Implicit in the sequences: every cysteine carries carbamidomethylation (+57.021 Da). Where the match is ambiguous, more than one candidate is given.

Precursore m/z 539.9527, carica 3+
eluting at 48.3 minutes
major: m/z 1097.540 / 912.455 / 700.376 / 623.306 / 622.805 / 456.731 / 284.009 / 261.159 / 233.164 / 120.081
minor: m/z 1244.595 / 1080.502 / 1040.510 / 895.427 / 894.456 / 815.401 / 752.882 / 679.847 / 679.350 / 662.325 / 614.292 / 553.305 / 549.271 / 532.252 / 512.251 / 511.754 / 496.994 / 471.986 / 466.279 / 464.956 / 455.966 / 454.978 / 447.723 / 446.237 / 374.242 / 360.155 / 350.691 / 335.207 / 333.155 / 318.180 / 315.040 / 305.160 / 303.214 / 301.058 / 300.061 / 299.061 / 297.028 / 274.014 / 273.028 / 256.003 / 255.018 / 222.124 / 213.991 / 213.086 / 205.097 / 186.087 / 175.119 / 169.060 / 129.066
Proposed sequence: LFLFGQPDFSYKR (confidence 99%)
Monoisotopic mass: 1616.8351 Da; Error: +0.7 ppm; Intensity explained: 86%; Bonds covered: 12 of 12; Source protein: Secreted frizzled-related protein 2 (SFRP2, Q96HF1); Protein positions: 25-37; Taxon: Homo sapiens; Precursor neutral mass: 1616.836 Da; Residues the ladder does not order: none
Assignments: 912.455: y7, 233.164: a2, 120.081: imm F, 261.159: b2, 456.731: y7 2+, 700.376: y5, 623.306: y10 2+ 13C, 622.805: y10 2+, 1097.540: y9, 512.251: y8-NH3 2+, 333.155: internal-FGQ, 679.847: y11 2+ 13C, 186.087: internal-GQ, 679.350: y11 2+, 549.271: y9 2+, 815.401: y6, 175.119: y1, 511.754: y8-H2O 2+, 553.305: y4, 446.237: internal-LFGQ, 205.097: internal-FG, 374.242: b3, 213.086: internal-PD, 1244.595: y10, 752.882: y12 2+, 318.180: internal-LFG, 1080.502: y9-NH3, 614.292: y10-NH3 2+, 895.427: y7-NH3, 350.691: y5 2+, 303.214: y2, 466.279: y3, 894.456: y7-H2O, 360.155: internal-PDF, 1040.510: y8, 447.723: y7-H2O 2+

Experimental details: Taxonomy: Homo sapiens. Ions fragmented via HCD.